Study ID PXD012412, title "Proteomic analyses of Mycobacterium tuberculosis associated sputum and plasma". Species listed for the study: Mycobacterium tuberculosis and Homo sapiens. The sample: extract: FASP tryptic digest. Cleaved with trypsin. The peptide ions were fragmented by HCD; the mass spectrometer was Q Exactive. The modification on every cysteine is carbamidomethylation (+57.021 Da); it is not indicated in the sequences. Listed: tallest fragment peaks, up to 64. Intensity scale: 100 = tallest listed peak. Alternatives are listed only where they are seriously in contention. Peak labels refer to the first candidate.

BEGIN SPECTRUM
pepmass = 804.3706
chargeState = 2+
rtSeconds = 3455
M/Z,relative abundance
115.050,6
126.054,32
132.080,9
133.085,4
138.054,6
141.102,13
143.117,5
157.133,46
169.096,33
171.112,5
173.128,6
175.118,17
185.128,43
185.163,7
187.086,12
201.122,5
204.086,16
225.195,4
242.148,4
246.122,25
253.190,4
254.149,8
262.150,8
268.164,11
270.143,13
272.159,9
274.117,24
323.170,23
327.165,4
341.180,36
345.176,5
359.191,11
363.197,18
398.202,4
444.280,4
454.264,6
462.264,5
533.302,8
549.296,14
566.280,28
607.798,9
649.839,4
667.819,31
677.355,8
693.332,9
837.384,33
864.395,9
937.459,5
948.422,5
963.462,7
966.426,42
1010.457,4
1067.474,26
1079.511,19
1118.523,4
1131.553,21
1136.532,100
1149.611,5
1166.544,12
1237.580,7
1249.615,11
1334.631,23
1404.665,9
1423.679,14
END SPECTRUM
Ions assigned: 175.12 [y1], 246.12 [a2], 274.12 [b2], 533.30 [y5], 667.82 [y11++], 693.33 [y6], 1010.46 [y7], 1067.47 [y8], 1166.54 [y9], 1237.58 [y10], 1334.63 [y11]
Call: SWPAVGN[+203.0794]CSSALR
Certainty: fairly confident, 90%
Share of listed intensity explained: 19%
Backbone bonds with an ion: 8 of 12
Protein: Hemopexin (HPX, P02790)
Organism: Homo sapiens
Measured neutral mass: 1606.727 Da
Stretches of unproven order: S1-W2, S9-L12